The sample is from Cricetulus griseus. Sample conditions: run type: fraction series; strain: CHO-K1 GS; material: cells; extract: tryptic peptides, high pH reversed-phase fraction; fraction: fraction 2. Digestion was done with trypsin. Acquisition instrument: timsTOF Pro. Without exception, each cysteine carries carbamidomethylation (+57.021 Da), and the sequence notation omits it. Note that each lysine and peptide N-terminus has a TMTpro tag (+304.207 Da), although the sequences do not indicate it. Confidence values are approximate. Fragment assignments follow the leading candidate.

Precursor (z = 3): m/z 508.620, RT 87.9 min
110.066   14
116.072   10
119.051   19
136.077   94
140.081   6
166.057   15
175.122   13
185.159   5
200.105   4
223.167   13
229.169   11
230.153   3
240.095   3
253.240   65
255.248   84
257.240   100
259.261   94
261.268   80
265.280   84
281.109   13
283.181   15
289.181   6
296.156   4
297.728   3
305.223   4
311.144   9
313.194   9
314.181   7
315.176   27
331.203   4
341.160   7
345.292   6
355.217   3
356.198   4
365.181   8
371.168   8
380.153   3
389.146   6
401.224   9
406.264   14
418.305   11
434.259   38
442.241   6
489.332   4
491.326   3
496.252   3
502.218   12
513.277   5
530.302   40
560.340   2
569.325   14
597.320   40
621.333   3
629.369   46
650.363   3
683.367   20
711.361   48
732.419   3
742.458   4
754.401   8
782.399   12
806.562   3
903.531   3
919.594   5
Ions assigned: {"Imm-Y": 136.077, "y1": 175.122, "y3-NH3": 314.181, "y3": 331.203, "a1": 406.264, "b1": 434.259, "y4-NH3": 442.241, "y5-NH3": 513.277, "y5": 530.302, "a2": 569.325, "b2": 597.320, "y6": 629.369, "a3": 683.367, "b3": 711.361, "y7": 742.458, "a4": 754.401, "b4": 782.399}
Rank 1: EYNALVAQGVR, 99%
Modified residues: only the fixed ones
Monoisotopic mass: 1522.8428 Da
Intensity explained: 34%
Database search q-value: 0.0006
Observed mass: 1522.838 Da
Residues whose order the peaks leave open: A7-Q8, G9-V10